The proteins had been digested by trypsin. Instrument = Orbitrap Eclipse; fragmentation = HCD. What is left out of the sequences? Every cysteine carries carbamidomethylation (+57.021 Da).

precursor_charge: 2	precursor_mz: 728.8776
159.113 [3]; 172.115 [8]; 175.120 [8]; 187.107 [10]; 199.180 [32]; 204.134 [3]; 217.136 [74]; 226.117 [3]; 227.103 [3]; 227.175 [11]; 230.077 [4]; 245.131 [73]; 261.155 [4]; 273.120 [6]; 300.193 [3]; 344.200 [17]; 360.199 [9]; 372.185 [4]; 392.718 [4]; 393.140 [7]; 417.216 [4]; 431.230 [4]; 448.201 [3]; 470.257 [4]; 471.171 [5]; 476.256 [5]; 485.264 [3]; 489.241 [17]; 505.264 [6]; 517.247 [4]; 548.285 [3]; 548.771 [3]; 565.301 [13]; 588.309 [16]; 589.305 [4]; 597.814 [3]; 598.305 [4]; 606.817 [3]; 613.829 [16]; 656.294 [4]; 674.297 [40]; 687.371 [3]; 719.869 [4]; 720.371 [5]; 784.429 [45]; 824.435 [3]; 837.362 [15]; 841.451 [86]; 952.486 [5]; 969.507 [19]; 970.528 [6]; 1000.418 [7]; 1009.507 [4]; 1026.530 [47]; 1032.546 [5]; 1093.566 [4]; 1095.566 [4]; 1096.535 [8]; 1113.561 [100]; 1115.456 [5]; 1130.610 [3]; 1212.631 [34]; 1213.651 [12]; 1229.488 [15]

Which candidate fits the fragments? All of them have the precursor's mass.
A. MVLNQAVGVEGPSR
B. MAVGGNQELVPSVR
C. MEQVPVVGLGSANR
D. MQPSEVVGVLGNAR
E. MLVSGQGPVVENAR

(E)

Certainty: 0.99
Fragment annotation:
175.12 y1
360.20 y3
489.24 y4
588.31 y5
687.37 y6
784.43 y7
392.72 y7++
841.45 y8
969.51 y9
1026.53 y10
1113.56 y11
1212.63 y12
606.82 y12++
245.13 b2
344.20 b3
431.23 b4
952.49 y9-NH3
476.26 y9-H2O++
1009.51 y10-NH3
1096.54 y11-NH3
548.29 y11-H2O++
548.77 y11-NH3++
597.81 y12-H2O++
598.31 b6-H2O
217.14 a2
719.87 precursor-H2O++
720.37 precursor-NH3++
159.11 int. VS-CO
187.11 int. VS
273.12 int. SGQ
300.19 int. LVS
372.19 int. VSGQ
Another precursor seems to contribute: IINDYYPEEDGK (2+), giving y2 204.13, b2 227.18, y4 448.20, y6 674.30, y7 837.36, y8 1000.42, y9 1115.46, y10 1229.49